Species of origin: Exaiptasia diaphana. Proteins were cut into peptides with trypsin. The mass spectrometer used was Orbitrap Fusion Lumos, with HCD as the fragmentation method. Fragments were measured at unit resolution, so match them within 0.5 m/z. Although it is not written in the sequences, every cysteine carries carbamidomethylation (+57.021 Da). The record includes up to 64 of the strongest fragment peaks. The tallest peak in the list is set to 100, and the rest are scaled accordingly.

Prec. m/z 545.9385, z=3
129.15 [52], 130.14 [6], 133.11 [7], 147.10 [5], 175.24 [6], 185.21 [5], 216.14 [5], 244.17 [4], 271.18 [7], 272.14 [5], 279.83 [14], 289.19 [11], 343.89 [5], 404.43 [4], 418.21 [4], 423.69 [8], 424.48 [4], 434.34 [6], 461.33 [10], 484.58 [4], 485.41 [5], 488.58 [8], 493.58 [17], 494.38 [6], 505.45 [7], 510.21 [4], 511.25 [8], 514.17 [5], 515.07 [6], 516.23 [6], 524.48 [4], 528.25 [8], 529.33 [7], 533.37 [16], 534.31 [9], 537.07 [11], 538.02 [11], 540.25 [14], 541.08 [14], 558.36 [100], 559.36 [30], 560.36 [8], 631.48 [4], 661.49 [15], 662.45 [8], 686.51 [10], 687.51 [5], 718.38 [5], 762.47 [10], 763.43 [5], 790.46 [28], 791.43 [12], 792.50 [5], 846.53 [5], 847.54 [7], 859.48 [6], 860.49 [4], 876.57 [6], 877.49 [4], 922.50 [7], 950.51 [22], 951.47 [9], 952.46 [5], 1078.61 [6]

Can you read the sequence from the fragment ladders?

The precursor at m/z 545.9385 with charge 3+ has a neutral mass of 1634.794 Da.

y series | from C-terminus | start H2O + H+ (19.018):
y1 175.24: +156.22 = R
y3 404.43: +229.19 = a gap that fits D + N, or K/Q + T (order open)
y4 461.33: +56.90 = G
y5 558.36: +97.03 = P
y6 686.51: +128.15 = K/Q
y7 846.53: +160.02 = C(+57.02)
From: last y ion; to: whole peptide (MH+); difference: 789.27 = a gap, left open

b fragments, read from the N-terminus, starting with one proton (1.007):
b2 271.18: +270.17 = a gap that fits N + R (order open)
b3 434.34: +163.16 = Y
b4 533.37: +99.03 = V
b5 661.49: +128.12 = K/Q
b6 790.46: +128.97 = E
b7 950.51: +160.05 = C(+57.02)
b8 1078.61: +128.10 = K/Q

Sequence with mass gaps: [270.17 Da]YV(K/Q)EC(K/Q)PG[229.19 Da]R.

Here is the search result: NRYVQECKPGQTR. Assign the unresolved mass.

The gap of 270.17 is NR, calculated 270.144.
The gap of 229.19 is QT, calculated 229.106.
Calculated mass 1634.795 Da; observed 1634.794 Da.

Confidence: 0.99
Fragment assignments:
175.24: y1
271.18: b2
279.83: y5 2+
343.89: y6 2+
404.43: y3
423.69: y7 2+
434.34: b3
461.33: y4
488.58: y8 2+
533.37: b4
558.36: y5
559.36: y5 M+1
661.49: b5
662.45: b5 M+1
686.51: y6
687.51: y6 M+1
790.46: b6
791.43: b6 M+1
846.53: y7
950.51: b7
951.47: b7 M+1
1078.61: b8